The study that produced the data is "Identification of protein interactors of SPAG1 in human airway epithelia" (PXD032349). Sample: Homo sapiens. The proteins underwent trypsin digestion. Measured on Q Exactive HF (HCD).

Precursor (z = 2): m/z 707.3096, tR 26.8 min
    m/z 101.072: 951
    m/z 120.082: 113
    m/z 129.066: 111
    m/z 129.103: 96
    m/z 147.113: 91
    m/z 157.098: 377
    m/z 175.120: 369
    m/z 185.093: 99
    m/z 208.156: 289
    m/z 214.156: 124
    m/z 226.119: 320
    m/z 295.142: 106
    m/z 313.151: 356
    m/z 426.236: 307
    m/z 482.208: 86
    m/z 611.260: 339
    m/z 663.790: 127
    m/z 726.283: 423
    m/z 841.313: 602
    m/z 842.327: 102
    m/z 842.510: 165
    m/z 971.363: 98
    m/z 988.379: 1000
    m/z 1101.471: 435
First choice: SPQIFDDERC[Trioxidation]R 0.85 or something unlisted 0.15
Modifications: trioxidation on C10
Molecular formula: C56H88N18O23S
Error: +4.0 ppm
From protein: Unconventional myosin-Id (MYO1D, O94832)
Residues: 597-607
Precursor neutral mass: 1412.605 Da
Matched peaks: [(101.072, "imm. Q"), (120.082, "imm. F"), (157.098, "a2"), (175.120, "y1"), (185.093, "b2"), (226.119, "internal PQ"), (295.142, "b3-H2O"), (313.151, "b3"), (426.236, "b4"), (482.208, "y3"), (611.260, "y4"), (663.790, "y10++"), (726.283, "y5"), (841.313, "y6"), (971.363, "y7-NH3"), (988.379, "y7"), (1101.471, "y8")]